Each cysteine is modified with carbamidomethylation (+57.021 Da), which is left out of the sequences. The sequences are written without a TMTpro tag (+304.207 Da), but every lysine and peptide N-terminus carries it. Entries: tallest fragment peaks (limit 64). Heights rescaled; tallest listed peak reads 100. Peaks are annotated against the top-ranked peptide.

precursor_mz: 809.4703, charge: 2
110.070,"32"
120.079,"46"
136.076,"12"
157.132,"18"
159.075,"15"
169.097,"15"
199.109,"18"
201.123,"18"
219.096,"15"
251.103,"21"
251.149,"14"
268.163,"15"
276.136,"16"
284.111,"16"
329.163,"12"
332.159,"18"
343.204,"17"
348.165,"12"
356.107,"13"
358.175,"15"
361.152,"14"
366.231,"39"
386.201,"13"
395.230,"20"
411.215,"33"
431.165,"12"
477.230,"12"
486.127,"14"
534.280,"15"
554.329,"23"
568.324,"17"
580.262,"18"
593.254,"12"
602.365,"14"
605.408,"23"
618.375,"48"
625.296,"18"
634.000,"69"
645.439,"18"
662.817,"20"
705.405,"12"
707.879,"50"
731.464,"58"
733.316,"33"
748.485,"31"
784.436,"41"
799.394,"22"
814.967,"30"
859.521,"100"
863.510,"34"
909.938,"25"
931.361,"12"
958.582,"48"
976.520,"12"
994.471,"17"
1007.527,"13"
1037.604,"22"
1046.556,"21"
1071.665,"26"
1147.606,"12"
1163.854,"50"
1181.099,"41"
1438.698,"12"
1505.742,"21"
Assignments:
ion	m/z
y2 +EA	219.096
b3 +AEL	618.375
b4 +L	731.464
b5 +Q	859.521
b6 +V	958.582
b7 +L	1071.665
What it could be:
1. AELLQVLQSLEA, 0.99
PTMs: only the fixed ones; Elemental formula: C66[13C]7H125N15[15N]2O23; Calculated monoisotopic mass: 1616.9310 Da; Share of listed intensity explained: 19%; Cleavages seen: 6 of 11; Neutral mass: 1616.926 Da; Termini: one end was not made by the enzyme

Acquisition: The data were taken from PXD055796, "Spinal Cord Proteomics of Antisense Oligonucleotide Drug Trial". The sample was taken from Homo sapiens. Conditions of this sample: run type: fraction series; material: spinal cord tissue; extract: high-pH reversed-phase peptide fraction; fraction: 05. The digesting enzyme was trypsin. Fragmentation by HCD; spectra measured on Orbitrap Astral.